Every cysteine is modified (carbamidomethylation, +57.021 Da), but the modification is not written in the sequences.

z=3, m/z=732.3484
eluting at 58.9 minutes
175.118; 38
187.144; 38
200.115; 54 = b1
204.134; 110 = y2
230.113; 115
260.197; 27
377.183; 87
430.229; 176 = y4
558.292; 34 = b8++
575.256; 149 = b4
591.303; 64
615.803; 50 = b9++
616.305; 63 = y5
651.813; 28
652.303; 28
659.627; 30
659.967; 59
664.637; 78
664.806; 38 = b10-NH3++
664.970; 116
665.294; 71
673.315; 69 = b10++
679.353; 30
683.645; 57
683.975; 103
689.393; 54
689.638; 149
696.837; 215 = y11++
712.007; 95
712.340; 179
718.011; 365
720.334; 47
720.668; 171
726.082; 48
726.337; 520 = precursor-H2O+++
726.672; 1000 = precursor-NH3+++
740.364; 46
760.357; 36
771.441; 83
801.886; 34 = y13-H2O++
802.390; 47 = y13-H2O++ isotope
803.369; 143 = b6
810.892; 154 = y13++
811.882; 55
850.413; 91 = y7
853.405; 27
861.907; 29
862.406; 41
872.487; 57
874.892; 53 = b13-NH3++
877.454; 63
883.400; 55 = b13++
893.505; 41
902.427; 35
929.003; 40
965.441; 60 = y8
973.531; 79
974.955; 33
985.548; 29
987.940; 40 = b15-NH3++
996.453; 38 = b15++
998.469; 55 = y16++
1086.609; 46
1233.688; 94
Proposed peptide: (+43.01)-RPYDLDRRDDAYWPEGK
ID confidence: confident, 99%
Not ruled out: none close
Elemental formula: C96H139N29O31
Calculated monoisotopic mass: 2194.0192 Da
Matched intensity: 53%
Backbone bonds with an ion: 9 of 16
From protein: Scaffold attachment factor B2 (SAFB2, Q14151)
Protein positions: 730-746
Organism: Homo sapiens
Observed mass: 2194.023 Da

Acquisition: Material from Homo sapiens was analysed. Sample details: strain: U2OS; treatment: hydroxyurea; time: 24 h; extract: His10-SUMO-2 conjugate purification (denaturing). Enzymatic digestion was performed using trypsin. Fragment ions were generated by HCD.